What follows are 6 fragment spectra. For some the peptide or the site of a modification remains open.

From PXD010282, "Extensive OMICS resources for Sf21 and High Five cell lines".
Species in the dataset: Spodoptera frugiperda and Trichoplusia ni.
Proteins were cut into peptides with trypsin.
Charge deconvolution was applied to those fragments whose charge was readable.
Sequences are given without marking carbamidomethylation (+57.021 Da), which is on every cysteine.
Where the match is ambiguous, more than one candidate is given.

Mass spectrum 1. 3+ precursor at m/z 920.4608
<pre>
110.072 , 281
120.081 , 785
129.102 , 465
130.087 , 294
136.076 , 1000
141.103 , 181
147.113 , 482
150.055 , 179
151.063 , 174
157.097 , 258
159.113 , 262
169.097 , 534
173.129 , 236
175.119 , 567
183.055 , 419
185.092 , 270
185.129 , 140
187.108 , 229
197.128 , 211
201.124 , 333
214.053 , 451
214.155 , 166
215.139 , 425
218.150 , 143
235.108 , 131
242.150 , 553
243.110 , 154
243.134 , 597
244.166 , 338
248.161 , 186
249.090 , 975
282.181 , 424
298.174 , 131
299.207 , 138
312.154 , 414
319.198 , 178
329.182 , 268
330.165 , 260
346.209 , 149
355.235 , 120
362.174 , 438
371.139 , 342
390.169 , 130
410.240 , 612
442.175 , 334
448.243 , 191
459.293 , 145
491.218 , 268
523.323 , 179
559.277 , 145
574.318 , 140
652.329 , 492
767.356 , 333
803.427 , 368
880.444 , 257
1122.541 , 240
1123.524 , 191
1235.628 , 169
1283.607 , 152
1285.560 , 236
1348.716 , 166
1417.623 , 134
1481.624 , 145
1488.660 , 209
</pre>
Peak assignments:
| m/z | ion |
|---|---|
| 110.072 | imm(H) |
| 129.102 | y1-H2O |
| 130.087 | y1-NH3 |
| 136.076 | imm(Y) |
| 147.113 | y1 |
| 201.124 | y2-NH3 |
| 215.139 | a2 |
| 218.150 | y2 |
| 243.134 | b2 |
| 282.181 | internal-LPA |
| 312.154 | b3-H2O |
| 329.182 | y3-NH3 |
| 330.165 | b3 |
| 346.209 | y3 |
| 355.235 | internal-LQL |
| 410.240 | internal-QLPA |
| 459.293 | y4 |
| 523.323 | internal-PALQL |
| 1417.623 | y12-CH4SO |
| 1481.624 | y12 |
| 1488.660 | y13-CH4SO |
Top candidate: LESLQLPALQLASDYM(ox)DEHELQAK isolated at M+1
Reliability: high, 90%
Other candidates: n/a
Monoisotopic mass: 2757.3531 Da; Share of listed intensity explained: 36%; Bonds covered: 7 of 23; Observed mass: 2758.361 Da (M+1 peak); Order taken from the database: L1-E2, L4-A12, S13-E20

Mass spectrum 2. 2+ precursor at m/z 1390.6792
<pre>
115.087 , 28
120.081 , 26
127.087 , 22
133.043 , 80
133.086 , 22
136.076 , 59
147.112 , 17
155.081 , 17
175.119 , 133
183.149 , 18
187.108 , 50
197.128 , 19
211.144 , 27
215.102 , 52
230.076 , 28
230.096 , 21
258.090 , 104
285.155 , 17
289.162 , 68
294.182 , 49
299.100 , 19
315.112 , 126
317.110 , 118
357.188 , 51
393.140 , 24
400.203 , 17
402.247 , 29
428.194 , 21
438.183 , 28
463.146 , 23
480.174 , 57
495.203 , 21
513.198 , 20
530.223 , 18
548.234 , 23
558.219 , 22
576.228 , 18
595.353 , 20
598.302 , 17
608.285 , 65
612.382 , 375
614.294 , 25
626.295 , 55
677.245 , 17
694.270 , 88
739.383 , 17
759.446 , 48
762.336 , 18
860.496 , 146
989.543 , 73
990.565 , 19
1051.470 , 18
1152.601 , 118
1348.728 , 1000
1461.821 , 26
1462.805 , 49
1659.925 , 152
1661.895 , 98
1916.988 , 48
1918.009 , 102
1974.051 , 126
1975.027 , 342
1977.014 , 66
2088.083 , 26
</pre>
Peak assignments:
| m/z | ion |
|---|---|
| 120.081 | imm(F) |
| 127.087 | internal-GP-CO |
| 133.043 | imm(C(cam)) |
| 136.076 | imm(Y) |
| 155.081 | internal-GP |
| 175.119 | y1 |
| 183.149 | internal-LP-CO |
| 187.108 | a2 |
| 197.128 | internal-PV |
| 211.144 | internal-LP |
| 215.102 | b2 |
| 230.076 | internal-N(deam)N |
| 230.096 | internal-PC-CO |
| 258.090 | internal-PC |
| 289.162 | y2 |
| 299.100 | internal-SN(deam)N-H2O |
| 315.112 | internal-GPC |
| 317.110 | internal-SN(deam)N |
| 393.140 | internal-N(deam)NY |
| 402.247 | y3 |
| 428.194 | internal-IGPC |
| 480.174 | internal-SN(deam)NY |
| 513.198 | b5-H2O |
| 595.353 | y5-NH3 |
| 612.382 | y5 |
| 677.245 | b6-NH3 |
| 694.270 | b6 |
| 759.446 | y6 |
| 860.496 | y7 |
| 989.543 | y8 |
| 1152.601 | y9 |
| 1348.728 | y11 |
| 1461.821 | y12 |
| 1659.925 | y14 |
| 1916.988 | y16 |
| 1974.051 | y17 |
Top candidate: DVSN(deam)NYIGPCPTLPVYETFPLLNR
Reliability: low, 55%
Other candidates: DVSNN(deam)YIGPCPTLPVYETFPLLNR (very low, 35%)
Observed mass: 2779.344 Da

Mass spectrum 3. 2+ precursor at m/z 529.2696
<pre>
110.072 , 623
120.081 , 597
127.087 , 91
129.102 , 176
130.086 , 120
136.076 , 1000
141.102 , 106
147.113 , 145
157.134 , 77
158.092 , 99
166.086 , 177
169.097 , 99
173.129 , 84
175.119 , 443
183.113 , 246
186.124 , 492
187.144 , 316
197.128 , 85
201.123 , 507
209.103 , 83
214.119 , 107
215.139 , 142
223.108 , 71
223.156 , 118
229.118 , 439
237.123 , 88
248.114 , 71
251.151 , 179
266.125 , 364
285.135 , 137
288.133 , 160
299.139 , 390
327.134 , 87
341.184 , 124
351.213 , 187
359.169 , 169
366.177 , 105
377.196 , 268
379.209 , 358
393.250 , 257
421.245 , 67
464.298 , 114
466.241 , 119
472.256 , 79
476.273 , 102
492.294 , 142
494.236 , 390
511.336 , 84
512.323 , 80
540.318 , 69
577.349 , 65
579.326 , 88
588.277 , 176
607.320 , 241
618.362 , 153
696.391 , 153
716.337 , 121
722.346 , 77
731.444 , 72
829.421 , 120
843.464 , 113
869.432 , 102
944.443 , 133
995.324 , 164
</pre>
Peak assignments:
| m/z | ion |
|---|---|
| 110.072 | imm(H) |
| 120.081 | imm(F) |
| 166.086 | y1 |
| 201.123 | a2 |
| 223.108 | y2 |
| 229.118 | b2 |
| 266.125 | internal-GAH |
| 366.177 | internal-HID |
| 379.209 | internal-LGAH |
| 579.326 | a6 |
| 588.277 | y5 |
| 607.320 | b6 |
| 716.337 | y7 |
| 829.421 | y8 |
| 944.443 | y9 |
Top candidate: IDLGAHIDGF
Reliability: high, 95%
Other candidates: n/a
Monoisotopic mass: 1056.5240 Da; Precursor mass error: +0.6 ppm; Share of listed intensity explained: 33%; Bonds covered: 7 of 9; Observed mass: 1056.525 Da; Order taken from the database: G4-A5, I7-D8

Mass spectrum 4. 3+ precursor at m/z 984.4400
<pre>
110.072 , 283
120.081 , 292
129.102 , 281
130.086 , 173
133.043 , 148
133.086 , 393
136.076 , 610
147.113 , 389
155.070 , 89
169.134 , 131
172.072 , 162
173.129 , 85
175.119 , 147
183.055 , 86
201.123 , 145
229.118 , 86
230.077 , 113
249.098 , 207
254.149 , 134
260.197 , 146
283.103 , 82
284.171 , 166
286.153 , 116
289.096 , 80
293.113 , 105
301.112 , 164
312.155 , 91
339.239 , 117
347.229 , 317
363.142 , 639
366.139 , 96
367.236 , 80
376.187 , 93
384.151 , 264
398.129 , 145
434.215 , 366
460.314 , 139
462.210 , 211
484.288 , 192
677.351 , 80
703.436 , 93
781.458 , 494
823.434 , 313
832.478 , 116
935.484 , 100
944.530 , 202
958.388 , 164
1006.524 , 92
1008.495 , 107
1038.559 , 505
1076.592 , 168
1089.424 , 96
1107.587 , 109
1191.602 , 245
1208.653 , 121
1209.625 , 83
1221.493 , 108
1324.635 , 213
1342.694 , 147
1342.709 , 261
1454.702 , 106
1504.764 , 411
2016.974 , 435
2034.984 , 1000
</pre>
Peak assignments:
| m/z | ion |
|---|---|
| 110.072 | imm(H) |
| 120.081 | imm(F) |
| 129.102 | y1-H2O |
| 130.086 | y1-NH3 |
| 133.043 | imm(C(cam)) |
| 136.076 | imm(Y) |
| 147.113 | y1 |
| 172.072 | b2 |
| 283.103 | b3-H2O |
| 284.171 | y2 |
| 301.112 | b3 |
| 376.187 | internal-FLD |
| 484.288 | y4 |
| 781.458 | y7 |
| 944.530 | y8 |
| 1089.424 | b10-NH3 |
| 1107.587 | y9 |
| 1221.493 | b11 |
| 1324.635 | y11 |
Top candidate: NGECQGEAFLDIYEGCYYPTVSLHK isolated at M+1
Reliability: high, 90%
Other candidates: n/a
Monoisotopic mass: 2949.2949 Da; Share of listed intensity explained: 32%; Bonds covered: 10 of 24; Observed mass: 2950.298 Da (M+1 peak); Order taken from the database: N1-G2, C4-D11, I12-E14, G15-C16, P19-V21, S22-L23

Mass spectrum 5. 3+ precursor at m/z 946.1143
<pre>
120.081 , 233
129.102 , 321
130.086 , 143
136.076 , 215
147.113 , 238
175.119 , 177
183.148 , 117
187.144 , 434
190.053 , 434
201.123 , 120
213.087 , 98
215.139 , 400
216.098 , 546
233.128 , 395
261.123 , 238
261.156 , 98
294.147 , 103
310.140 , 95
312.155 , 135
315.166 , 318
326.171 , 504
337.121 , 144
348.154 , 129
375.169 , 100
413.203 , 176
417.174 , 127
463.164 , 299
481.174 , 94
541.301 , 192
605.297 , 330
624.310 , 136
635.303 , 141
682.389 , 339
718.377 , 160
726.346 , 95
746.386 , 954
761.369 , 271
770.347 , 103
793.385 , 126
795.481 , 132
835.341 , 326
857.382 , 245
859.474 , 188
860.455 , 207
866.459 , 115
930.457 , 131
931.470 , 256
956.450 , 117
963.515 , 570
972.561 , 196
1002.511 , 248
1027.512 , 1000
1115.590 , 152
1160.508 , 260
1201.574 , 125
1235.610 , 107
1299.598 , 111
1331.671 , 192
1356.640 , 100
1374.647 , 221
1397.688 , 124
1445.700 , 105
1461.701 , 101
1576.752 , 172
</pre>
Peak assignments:
| m/z | ion |
|---|---|
| 120.081 | imm(F) |
| 129.102 | y1-H2O |
| 130.086 | y1-NH3 |
| 136.076 | imm(Y) |
| 147.113 | y1 |
| 294.147 | y2 |
| 310.140 | internal-PPD |
| 312.155 | internal-PDV |
| 326.171 | internal-PLD |
| 348.154 | internal-PYS |
| 605.297 | y5 |
| 635.303 | internal-PPDLPD |
| 718.377 | y6 |
| 835.341 | b7 |
| 866.459 | y8-CH4SO |
| 930.457 | y8 |
| 963.515 | y9-CH4SO |
| 1027.512 | y9 |
| 1160.508 | b10 |
| 1201.574 | y11 |
| 1356.640 | b12-H2O |
| 1374.647 | b12 |
| 1397.688 | y13-CH4SO |
| 1461.701 | y13 |
Top candidate: KEN(deam)GEFEPLDLTPYSSPPDLPDVM(ox)K isolated at M+1
Reliability: high, 85%
Other candidates: n/a
Monoisotopic mass: 2834.3208 Da; Share of listed intensity explained: 39%; Bonds covered: 10 of 24; Observed mass: 2835.321 Da (M+1 peak); Order taken from the database: K1-E7, P8-D10, L11-T12, P13-Y14, P18-D19, P21-V23

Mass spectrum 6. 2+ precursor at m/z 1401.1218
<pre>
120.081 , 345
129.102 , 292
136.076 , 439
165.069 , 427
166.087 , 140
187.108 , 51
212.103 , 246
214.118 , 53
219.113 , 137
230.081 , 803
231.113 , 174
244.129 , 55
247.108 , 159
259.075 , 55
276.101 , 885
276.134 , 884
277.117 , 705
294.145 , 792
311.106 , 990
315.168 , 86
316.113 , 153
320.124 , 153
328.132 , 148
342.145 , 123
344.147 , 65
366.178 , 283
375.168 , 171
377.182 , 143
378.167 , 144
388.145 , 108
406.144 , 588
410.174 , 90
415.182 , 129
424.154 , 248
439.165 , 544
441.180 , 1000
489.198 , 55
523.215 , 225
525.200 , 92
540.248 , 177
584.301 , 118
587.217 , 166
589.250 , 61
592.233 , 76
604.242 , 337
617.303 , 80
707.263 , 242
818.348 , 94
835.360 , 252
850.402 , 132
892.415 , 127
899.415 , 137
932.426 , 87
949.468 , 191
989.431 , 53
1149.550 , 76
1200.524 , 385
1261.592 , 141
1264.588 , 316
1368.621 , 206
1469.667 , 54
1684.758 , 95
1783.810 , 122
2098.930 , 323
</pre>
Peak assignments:
| m/z | ion |
|---|---|
| 120.081 | imm(F) |
| 136.076 | imm(Y) |
| 166.087 | y1 |
| 276.134 | y2-H2O |
| 277.117 | y2-NH3 |
| 294.145 | y2 |
| 315.168 | internal-TNV |
| 316.113 | internal-AED |
| 320.124 | b3 |
| 344.147 | internal-EDV |
| 366.178 | internal-PGPN |
| 377.182 | y3-CH4SO |
| 378.167 | internal-DVY |
| 388.145 | internal-DSAN |
| 410.174 | internal-VYM(ox) |
| 415.182 | internal-VAED |
| 424.154 | y3-NH3 |
| 439.165 | internal-YM(ox)Q |
| 441.180 | y3 |
| 525.200 | internal-DVYM(ox) |
| 540.248 | y4-CH4SO |
| 584.301 | internal-PATTNV |
| 587.217 | y4-NH3 |
| 592.233 | b6 |
| 604.242 | y4 |
| 707.263 | b7 |
| 835.360 | b8 |
| 892.415 | b18++ |
| 989.431 | b10 |
| 1200.524 | b12 |
| 1368.621 | b14 |
| 1469.667 | b15 |
| 1684.758 | b17 |
| 1783.810 | b18 |
| 2098.930 | b21 |
Top candidate: FGDSANDKPGPNPATTNVAEDVYM(ox)QF
Reliability: very high, 99%
Other candidates: n/a
Monoisotopic mass: 2800.2286 Da; Precursor mass error: +0.1 ppm; Share of listed intensity explained: 57%; Bonds covered: 15 of 25; Observed mass: 2800.229 Da; Order taken from the database: F1-D3, S4-N6, P9-G10, P11-N12, P13-A14, T16-N17, A19-D21